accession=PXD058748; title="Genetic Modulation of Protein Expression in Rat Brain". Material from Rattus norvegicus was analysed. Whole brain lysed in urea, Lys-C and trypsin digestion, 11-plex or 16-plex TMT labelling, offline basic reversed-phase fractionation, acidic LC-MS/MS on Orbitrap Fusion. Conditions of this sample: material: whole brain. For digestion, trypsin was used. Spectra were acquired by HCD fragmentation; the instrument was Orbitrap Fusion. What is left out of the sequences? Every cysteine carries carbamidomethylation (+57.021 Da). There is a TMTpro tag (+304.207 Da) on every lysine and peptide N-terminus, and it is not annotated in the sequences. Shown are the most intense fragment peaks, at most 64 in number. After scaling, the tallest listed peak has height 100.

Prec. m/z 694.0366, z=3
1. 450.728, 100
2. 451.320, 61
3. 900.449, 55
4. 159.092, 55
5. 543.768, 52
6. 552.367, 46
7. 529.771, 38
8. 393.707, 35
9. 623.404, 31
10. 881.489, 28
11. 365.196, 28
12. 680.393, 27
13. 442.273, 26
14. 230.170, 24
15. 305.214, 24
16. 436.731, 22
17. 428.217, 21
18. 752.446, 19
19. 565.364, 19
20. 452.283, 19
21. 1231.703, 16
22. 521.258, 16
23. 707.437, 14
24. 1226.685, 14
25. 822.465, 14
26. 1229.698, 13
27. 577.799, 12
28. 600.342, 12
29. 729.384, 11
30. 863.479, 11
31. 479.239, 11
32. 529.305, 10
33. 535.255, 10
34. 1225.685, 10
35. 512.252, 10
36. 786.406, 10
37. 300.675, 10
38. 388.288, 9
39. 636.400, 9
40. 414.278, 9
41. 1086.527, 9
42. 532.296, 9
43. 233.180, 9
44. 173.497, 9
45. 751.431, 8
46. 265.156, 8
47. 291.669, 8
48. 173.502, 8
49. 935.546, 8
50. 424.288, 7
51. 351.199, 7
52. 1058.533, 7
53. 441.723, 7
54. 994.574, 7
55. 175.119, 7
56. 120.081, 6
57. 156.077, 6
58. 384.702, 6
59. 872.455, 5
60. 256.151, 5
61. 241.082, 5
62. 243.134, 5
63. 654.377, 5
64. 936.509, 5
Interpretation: HSAEGNWIEEATK
Estimated confidence: 0.99
Other possibilities: none found
Intensity explained: 63%; Bond coverage: 12 of 12; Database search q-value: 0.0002; Protein match: Dynein axonemal light chain 1 (Dnal1, A0A096MJZ0); Protein positions: 156-168; Organism: Rattus norvegicus
Assignments:
451.320: y1
552.367: y2
623.404: y3
752.446: y4
881.489: y5
994.574: y6
442.273: b1
529.305: b2
265.156: b2 2+
600.342: b3
300.675: b3 2+
729.384: b4
365.196: b4 2+
786.406: b5
393.707: b5 2+
900.449: b6
450.728: b6 2+
1086.527: b7
543.768: b7 2+
863.479: y5-H2O
256.151: b2-H2O 2+
291.669: b3-H2O 2+
384.702: b5-H2O 2+
441.723: b6-H2O 2+
535.255: b7-NH3 2+
414.278: a1
872.455: a6
1058.533: a7
243.134: internal IE
159.092: Imm-W
305.214: tag ion